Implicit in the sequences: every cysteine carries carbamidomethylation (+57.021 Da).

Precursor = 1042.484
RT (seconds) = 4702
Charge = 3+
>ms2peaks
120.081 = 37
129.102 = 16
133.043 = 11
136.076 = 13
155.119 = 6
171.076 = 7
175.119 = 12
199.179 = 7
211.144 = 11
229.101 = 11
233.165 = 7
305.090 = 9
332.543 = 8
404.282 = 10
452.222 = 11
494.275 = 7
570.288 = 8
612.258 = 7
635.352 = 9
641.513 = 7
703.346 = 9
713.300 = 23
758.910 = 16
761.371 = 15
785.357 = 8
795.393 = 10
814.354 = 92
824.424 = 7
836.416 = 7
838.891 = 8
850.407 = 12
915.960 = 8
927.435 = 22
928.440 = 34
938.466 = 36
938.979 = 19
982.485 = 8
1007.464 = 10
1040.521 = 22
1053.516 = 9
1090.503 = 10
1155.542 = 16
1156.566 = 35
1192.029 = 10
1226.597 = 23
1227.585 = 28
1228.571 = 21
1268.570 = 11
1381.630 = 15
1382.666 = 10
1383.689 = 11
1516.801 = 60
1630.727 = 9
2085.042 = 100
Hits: {"LFCSGPVSSATFLESCGVADLITTCYGGR": "90%"}
Modifications: only the fixed ones
Intensity explained: 35%
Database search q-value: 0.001
Source protein: Glycerol-3-phosphate dehydrogenase [NAD(+)], cytoplasmic (GPD1, P21695)
Position in protein: 241-269
Taxon: Homo sapiens
Precursor neutral mass: 3124.430 Da
Order not fixed by the main ion series: L1-V7, S8-C16, G17-V18, Y26-G28
Fragment annotation:
ion	m/z
y7	814.354
F immonium	120.081
y11	1226.597
y6	713.300
y8	927.435
y9	1040.521
y10	1155.542
b7	761.371
Y immonium	136.076
y1	175.119
C(cam) immonium	133.043
y4	452.222
y13	1382.666
internal CSG	305.090
a2	233.165
y5	612.258

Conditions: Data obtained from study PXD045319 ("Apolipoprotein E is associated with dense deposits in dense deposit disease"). Origin (species): Homo sapiens. Conditions of this sample: material: laser-microdissected glomeruli (FFPE kidney biopsy). Proteolytic enzyme: trypsin.